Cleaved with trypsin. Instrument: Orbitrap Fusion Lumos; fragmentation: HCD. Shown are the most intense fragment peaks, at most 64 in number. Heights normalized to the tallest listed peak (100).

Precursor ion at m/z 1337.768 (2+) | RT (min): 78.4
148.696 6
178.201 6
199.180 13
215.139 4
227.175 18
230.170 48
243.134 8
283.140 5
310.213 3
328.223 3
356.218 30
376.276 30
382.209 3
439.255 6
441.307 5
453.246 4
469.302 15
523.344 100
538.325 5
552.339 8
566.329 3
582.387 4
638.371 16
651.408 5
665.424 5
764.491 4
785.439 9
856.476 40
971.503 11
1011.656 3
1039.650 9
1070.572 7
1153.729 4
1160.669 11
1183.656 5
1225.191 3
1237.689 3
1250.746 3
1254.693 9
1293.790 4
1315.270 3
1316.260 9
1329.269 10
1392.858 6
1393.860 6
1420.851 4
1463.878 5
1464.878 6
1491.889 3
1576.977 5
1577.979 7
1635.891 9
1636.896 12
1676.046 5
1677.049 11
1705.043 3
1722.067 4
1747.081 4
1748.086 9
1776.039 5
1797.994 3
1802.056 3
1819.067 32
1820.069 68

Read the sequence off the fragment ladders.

The precursor is at m/z 1337.768, its charge is 2+, and its neutral mass is 2673.521 Da.

The y-ion series, read from the C-terminus, with a start of 19.018 (water plus a proton):
y1 376.276: +357.258 = K(+229.16)
y2 523.344: +147.068 = F
y3 638.371: +115.027 = D
y4 785.439: +147.068 = F
y5 856.476: +71.037 = A
y6 971.503: +115.027 = D
y7 1070.572: +99.069 = V
y8 1183.656: +113.084 = L/I
y9 1254.693: +71.037 = A
y 1635.891: +381.198 = unidentified residues
Intact peptide (MH+) less the final y ion: 1038.64 = unidentified residues

b ions, from the N-terminus, starting at a proton (1.007):
b2 227.175: +226.168 = maybe L/I + L/I
b3 356.218: +129.043 = E
b4 469.302: +113.084 = L/I
b5 582.387: +113.085 = L/I
b 1039.650: +457.263 = unidentified residues
b 1250.746: +211.096 = possibly N + P
b 1420.851: +170.105 = possibly A + V, or G + L/I
b 1491.889: +71.038 = A
b 1819.067: +327.178 = unidentified residues

These singly charged ions give only part of the sequence: [gap 226.168]ELL[gap 457.263][gap 211.096][gap 170.105]ALVDAFDFK(tmt). Any L could be I.

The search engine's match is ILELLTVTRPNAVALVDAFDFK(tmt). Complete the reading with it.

226.168 = IL (calculated 226.168)
457.263 = TVTR (calculated 457.265)
211.096 = PN (calculated 211.096)
170.105 = AV (calculated 170.106)
Whole peptide: calculated 2673.531 Da, measured 2673.521.

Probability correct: 99%
Fragment matches: 199.180 = a2, 215.139 = LT internal, 227.175 = b2, 230.170 = cleaved tag, 243.134 = LE internal, 283.140 = PNA internal, 328.223 = a3, 356.218 = b3, 376.276 = y1, 382.209 = PNAV internal, 441.307 = a4, 453.246 = PNAVA internal, 469.302 = b4, 523.344 = y2, 566.329 = PNAVAL internal, 582.387 = b5, 638.371 = y3, 665.424 = b6-H2O, 764.491 = b7-H2O, 785.439 = y4, 856.476 = y5, 971.503 = y6, 1011.656 = a9, 1039.650 = b9, 1070.572 = y7, 1183.656 = y8, 1250.746 = b11, 1254.693 = y9, 1329.269 = precursor-NH3^2, 1392.858 = a13, 1393.860 = a13 isotope, 1420.851 = b13, 1491.889 = b14, 1635.891 = y13, 1636.896 = y13 isotope, 1802.056 = b17-NH3, 1819.067 = b17, 1820.069 = b17 isotope